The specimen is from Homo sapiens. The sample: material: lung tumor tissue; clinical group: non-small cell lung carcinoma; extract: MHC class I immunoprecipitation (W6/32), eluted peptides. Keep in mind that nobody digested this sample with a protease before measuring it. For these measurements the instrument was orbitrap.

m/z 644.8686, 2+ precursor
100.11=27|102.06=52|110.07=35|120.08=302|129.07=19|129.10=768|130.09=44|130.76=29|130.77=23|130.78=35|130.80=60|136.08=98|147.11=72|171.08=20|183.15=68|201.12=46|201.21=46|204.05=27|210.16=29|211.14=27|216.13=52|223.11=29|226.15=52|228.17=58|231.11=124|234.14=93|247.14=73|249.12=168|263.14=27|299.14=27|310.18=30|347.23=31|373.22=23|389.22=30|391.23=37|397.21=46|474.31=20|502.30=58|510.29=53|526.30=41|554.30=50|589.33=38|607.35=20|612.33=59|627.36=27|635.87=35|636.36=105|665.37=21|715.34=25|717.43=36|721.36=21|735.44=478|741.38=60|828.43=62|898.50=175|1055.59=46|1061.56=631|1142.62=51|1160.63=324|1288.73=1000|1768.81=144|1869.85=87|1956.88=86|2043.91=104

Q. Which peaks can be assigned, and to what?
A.
mz,ion
147.11,y1
234.14,y2
347.23,y3
510.29,y4
735.44,y6
898.50,y7
1061.56,y8
1160.63,y9
228.17,b2
391.23,b3
554.30,b4
1055.59,b8
1142.62,b9
129.10,y1-H2O
130.09,y1-NH3
216.13,y2-H2O
717.43,y6-H2O
210.16,b2-H2O
211.14,b2-NH3
373.22,b3-H2O
526.30,a4
635.87,prec-H2O^2+
1288.73,prec
389.22,int. YPK
502.30,int. PKYL
589.33,int. PKYLS
136.08,imm(Y)

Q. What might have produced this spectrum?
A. KVYYPKYLSK (almost certain, 99%)

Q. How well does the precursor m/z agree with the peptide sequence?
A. Error 0.0 ppm vs. calculated m/z 644.8686.